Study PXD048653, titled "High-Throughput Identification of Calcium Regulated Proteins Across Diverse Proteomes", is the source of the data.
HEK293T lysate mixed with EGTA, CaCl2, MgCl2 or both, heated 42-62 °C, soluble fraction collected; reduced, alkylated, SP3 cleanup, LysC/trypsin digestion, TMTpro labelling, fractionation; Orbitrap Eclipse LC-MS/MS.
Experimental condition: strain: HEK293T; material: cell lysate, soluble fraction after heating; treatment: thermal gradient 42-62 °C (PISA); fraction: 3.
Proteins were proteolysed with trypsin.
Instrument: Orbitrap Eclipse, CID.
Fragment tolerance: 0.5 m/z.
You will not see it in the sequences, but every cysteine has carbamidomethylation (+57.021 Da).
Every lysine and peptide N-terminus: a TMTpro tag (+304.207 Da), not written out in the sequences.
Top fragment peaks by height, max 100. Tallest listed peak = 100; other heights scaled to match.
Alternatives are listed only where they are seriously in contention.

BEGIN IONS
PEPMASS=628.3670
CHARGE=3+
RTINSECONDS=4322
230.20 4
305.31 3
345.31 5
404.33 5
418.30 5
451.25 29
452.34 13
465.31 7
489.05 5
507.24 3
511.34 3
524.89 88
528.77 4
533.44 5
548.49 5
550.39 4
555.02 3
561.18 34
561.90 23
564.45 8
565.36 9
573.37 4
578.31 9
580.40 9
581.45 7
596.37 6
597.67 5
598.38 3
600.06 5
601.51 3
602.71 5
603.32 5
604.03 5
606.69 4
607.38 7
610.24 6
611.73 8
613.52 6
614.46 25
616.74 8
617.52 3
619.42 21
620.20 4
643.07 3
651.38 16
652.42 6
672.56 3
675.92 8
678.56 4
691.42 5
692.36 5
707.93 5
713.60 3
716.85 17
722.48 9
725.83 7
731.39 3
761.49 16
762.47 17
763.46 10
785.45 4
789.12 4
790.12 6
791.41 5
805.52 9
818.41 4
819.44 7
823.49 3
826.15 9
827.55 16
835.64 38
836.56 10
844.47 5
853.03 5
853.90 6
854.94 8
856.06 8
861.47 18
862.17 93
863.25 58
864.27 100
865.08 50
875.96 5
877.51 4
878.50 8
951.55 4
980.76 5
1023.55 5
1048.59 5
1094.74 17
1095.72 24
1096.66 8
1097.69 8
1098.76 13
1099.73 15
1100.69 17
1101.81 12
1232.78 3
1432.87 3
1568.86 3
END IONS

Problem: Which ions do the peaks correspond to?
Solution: 451.25 -> y1; 580.40 -> y2; 651.38 -> y3; 722.48 -> y4; 835.64 -> y5; 418.30 -> y5++; 675.92 -> y9++; 404.33 -> b1; 533.44 -> b2; 1048.59 -> b6; 1232.78 -> b8; 616.74 -> b8++; 1432.87 -> b10; 716.85 -> b10++; 819.44 -> b4-NH3

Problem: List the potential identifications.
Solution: VERFPDLAAEK (confidence 0.99)

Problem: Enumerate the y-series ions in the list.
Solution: y1, y2, y3, y4, y5 and y9.